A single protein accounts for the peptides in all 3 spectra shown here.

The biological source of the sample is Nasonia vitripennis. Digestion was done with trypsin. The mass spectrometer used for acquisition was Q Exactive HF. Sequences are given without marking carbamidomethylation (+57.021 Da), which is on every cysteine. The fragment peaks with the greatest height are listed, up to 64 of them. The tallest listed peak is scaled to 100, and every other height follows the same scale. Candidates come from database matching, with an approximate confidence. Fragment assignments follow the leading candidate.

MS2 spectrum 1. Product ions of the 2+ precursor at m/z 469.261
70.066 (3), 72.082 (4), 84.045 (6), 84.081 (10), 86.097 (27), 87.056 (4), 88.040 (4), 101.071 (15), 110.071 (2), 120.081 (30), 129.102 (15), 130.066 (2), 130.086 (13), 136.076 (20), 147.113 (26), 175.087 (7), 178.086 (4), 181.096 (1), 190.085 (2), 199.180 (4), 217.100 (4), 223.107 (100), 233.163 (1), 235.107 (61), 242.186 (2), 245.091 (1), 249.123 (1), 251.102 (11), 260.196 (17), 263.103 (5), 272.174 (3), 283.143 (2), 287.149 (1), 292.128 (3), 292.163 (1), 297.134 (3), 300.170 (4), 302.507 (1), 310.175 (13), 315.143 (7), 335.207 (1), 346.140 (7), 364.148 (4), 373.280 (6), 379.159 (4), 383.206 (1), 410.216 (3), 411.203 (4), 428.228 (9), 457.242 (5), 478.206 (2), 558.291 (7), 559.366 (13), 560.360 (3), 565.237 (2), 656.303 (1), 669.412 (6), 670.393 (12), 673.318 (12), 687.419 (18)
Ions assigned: immonium Q-NH3 at 84.045; immonium K-NH3 at 84.081; immonium L/I at 86.097; immonium Q at 101.071; y1-H2O at 129.102; y1-NH3 at 130.086; immonium Y at 136.076; y1 at 147.113; a2 at 223.107; y2-H2O at 242.186; b2 at 251.102; y2 at 260.196; internal WI-CO at 272.174; internal QW-CO at 287.149; internal YQ at 292.128; internal WI at 300.170; internal QW at 315.143; y3 at 373.280; b3 at 379.159; internal QWI at 428.228; internal YQW at 478.206; y4 at 559.366; b4 at 565.237; y5-NH3 at 670.393; y5 at 687.419
Best hit: SYQWIIK
Posterior probability: 99%

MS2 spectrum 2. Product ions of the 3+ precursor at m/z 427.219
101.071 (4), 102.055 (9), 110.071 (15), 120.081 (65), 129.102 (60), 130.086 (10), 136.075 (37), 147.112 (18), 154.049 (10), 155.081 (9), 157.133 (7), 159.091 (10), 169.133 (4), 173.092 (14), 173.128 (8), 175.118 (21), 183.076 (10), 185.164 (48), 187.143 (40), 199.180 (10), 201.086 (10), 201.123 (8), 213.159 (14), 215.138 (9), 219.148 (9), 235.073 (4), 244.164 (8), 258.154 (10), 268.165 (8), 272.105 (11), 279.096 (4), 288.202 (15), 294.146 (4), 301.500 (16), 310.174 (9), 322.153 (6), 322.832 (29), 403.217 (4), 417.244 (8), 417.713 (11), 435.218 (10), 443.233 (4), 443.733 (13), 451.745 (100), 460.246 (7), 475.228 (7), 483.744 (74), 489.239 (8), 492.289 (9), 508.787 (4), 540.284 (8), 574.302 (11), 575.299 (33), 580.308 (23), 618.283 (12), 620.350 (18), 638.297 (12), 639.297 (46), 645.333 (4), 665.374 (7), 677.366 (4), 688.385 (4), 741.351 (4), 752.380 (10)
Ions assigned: a1 at 102.055; immonium Y at 136.075; a2 at 173.092; y1 at 175.118; b2-H2O at 183.076; b2 at 201.086; y2-CH4SO at 258.154; y2 at 322.153; y7+++ at 322.832; y6-CH4SO++ at 403.217; y6++ at 435.218; y7-CH4SO++ at 451.745; y7-NH3++ at 475.228; y7++ at 483.744; y8++ at 540.284; internal PVRYE at 645.333
Best hit: EAIPVRYEM[+15.9949]R
Posterior probability: 95%

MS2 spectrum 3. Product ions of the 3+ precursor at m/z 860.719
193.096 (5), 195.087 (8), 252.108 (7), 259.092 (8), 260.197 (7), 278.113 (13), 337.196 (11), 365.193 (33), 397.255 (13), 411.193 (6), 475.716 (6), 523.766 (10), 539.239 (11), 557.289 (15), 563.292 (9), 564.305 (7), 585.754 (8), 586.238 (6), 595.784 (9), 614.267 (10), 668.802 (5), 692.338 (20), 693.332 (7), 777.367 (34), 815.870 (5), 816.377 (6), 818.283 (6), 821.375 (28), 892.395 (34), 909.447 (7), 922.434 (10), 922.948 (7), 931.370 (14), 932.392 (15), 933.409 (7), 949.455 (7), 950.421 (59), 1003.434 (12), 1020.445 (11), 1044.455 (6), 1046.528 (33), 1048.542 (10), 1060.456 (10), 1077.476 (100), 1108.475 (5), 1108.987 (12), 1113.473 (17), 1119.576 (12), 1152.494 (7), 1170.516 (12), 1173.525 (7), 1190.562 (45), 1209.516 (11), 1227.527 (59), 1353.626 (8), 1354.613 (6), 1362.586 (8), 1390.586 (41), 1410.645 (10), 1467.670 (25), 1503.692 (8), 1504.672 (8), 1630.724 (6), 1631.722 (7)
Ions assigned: b2 at 195.087; b3 at 252.108; internal EE at 259.092; y2 at 260.197; internal YGG at 278.113; a4 at 337.196; b4 at 365.193; y3 at 397.255; b8++ at 411.193; b9++ at 475.716; y9++ at 539.239; y4 at 557.289; b6 at 563.292; b11++ at 585.754; internal PTEEE at 586.238; y10++ at 595.784; b12++ at 614.267; y11-NH3++ at 668.802; b7 at 692.338; y6 at 777.367; y14++ at 815.870; y14++ isotope at 816.377; b8 at 821.375; y7 at 892.395; b9 at 950.421; y8-NH3 at 1003.434; y8 at 1020.445; y9-NH3 at 1060.456; y9 at 1077.476; y19++ at 1108.475; b10 at 1113.473; b11-H2O at 1152.494; b11 at 1170.516; y10-NH3 at 1173.525; y10 at 1190.562; b12-H2O at 1209.516; b12 at 1227.527; y11 at 1353.626; a13 at 1362.586; b13 at 1390.586; y12 at 1410.645; y13 at 1467.670; b14 at 1503.692; y14 at 1630.724; y14 isotope at 1631.722
Best hit: HGGLPTEEEYGGYLGQDGYCHIK
Posterior probability: 99%

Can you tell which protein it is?
Uncharacterized protein (100119862, A0A7M7GAV4).

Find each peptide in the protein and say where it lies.
EAIPVRYEMR (169-178), SYQWIIK (406-412), HGGLPTEEEYGGYLGQDGYCHIK (413-435).

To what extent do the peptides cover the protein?
The sequence coverage is 40 of 553 residues, equal to 7%.